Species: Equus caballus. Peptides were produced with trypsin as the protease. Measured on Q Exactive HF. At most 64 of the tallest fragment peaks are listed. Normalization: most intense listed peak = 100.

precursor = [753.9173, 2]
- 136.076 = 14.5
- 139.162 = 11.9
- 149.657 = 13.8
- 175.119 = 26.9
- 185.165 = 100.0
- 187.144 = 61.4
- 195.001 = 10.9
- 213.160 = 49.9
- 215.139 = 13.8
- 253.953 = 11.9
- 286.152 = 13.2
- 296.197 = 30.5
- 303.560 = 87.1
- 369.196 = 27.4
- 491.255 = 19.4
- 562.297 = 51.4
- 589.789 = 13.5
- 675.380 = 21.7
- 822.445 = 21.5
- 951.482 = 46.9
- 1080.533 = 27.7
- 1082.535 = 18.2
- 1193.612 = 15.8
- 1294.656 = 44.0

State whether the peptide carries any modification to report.
No, there is none to report.

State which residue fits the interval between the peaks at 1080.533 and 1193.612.
The observed gap, 113.079, agrees with the residue mass of leucine or isoleucine (L/I), 113.084.

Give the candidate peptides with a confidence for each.
LVTLEEFLASTQR
How sure: 99%

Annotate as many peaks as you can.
[(175.119, "y1"), (185.165, "a2"), (187.144, "int TL-28"), (213.160, "b2"), (215.139, "int TL"), (286.152, "y2-17"), (296.197, "b3-18"), (491.255, "y4"), (562.297, "y5"), (675.380, "y6"), (822.445, "y7"), (951.482, "y8"), (1080.533, "y9"), (1193.612, "y10"), (1294.656, "y11")]

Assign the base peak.
The signal at m/z 185.165 corresponds to a2, namely the first 2 residues (LV), charge 1+, minus CO.

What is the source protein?
Nucleobindin-1 (NUCB1, A0A3Q2KN19), residues 328 to 340.